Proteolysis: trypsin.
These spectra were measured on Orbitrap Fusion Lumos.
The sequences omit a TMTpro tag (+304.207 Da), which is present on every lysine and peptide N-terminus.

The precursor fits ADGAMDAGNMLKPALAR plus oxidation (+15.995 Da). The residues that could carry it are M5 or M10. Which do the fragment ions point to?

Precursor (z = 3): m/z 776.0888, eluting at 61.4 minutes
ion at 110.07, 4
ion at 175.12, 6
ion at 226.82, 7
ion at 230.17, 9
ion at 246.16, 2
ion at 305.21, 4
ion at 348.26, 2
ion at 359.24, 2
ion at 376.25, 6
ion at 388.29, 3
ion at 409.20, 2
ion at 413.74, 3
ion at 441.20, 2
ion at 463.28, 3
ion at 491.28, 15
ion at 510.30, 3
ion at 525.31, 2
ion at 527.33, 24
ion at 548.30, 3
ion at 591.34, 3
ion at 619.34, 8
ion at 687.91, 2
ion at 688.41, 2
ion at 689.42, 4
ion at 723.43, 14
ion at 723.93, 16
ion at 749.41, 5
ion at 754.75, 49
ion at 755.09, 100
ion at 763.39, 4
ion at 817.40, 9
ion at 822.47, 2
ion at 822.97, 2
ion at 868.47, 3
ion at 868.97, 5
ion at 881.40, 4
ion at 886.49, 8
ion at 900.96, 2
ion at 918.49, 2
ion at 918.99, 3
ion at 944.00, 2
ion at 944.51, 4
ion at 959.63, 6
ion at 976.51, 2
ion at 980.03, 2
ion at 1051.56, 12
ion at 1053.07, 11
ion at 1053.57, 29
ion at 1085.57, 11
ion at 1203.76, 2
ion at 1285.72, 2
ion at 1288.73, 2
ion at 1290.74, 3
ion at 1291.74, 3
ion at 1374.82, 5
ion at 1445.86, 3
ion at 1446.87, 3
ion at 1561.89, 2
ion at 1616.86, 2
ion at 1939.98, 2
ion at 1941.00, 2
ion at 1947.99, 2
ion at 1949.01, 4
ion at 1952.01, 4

M5, not M10, is consistent with y11²⁺ at 723.43, b6 at 881.40 and y10 at 1374.82. The modification lies on M5, hence ADGAM[+15.9949]DAGNMLKPALAR.

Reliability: 99%
Explained peaks: y1 = 175.12 | y2 = 246.16 | y3 = 359.24 | y5 = 527.33 | y6 = 959.63 | y8 = 1203.76 | y10 = 1374.82 | y10²⁺ = 687.91 | y11 = 1445.86 | y11²⁺ = 723.43 | y15²⁺ = 918.49 | b1 = 376.25 | b2 = 491.28 | b3 = 548.30 | b4 = 619.34 | b6 = 881.40 | y5-NH3 = 510.30 | y15-CH4SO²⁺ = 886.49 | b6-CH4SO = 817.40 | a1 = 348.26 | a2 = 463.28 | a4 = 591.34 | p-CH4SO³⁺ = 754.75 | cleaved tag = 305.21 | y10²⁺ iso1 = 688.41 | y11²⁺ iso1 = 723.93 | p-CH4SO³⁺ iso1 = 755.09 | y15²⁺ iso1 = 918.99 | y11 iso1 = 1446.87